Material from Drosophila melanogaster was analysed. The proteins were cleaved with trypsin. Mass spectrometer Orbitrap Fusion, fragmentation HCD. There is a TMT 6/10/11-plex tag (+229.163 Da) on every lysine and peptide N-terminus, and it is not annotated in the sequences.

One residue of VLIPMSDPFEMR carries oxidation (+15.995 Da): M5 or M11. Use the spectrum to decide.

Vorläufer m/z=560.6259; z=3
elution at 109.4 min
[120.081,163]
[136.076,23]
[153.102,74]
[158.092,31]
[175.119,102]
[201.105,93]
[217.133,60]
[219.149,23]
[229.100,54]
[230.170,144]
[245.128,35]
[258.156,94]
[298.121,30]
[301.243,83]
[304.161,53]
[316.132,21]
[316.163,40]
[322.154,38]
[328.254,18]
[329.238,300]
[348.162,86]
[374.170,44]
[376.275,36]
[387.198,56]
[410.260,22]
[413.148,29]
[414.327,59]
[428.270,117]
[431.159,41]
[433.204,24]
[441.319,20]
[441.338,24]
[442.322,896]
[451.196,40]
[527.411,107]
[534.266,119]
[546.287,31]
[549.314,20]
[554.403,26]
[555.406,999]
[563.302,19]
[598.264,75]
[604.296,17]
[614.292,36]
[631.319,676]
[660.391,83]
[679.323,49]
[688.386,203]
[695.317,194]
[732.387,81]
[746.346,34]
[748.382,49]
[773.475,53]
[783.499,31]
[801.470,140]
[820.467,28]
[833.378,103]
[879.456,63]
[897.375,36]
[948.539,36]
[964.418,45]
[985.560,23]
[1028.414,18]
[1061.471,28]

The site of modification is M11; the peptide is VLIPMSDPFEM[Oxidation]R. With the modification on M11 there is a fit to y5++ at 348.162, y4+ at 598.264 and y5+ at 695.317; with it on M5 there is not.

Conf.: very strong
What each peak is: y1+ +R 175.119, y2+ +M[Oxidation] 322.154, y3+ +E 451.196, y4+ +F 598.264, y5+ +P 695.317, y5++ 348.162, y7+ +SD 897.375, y8+ +M 1028.414, b1+ +V 329.238, b2+ +L 442.322, b3+ +I 555.406, b5+ +PM 783.499, b7+ +SD 985.560, y1-NH3+ 158.092, y2-CH4SO+ 258.156, y3-CH4SO+ 387.198, y4-CH4SO+ 534.266, y5-CH4SO+ 631.319, y5-CH4SO++ 316.163, y6-CH4SO+ 746.346, y7-CH4SO+ 833.378, y8-CH4SO+ 964.418, y9-CH4SO+ 1061.471, a1+ 301.243, a2+ 414.327, a3+ 527.411, int(PM-CO) 201.105, int(PF-CO) 217.133, int(PM) 229.100, int(PF) 245.128, int(PMS-H2O) 298.121, int(PMS) 316.132, int(PFE) 374.170, int(PMSD) 431.159, F immonium 120.081, whole tag 230.170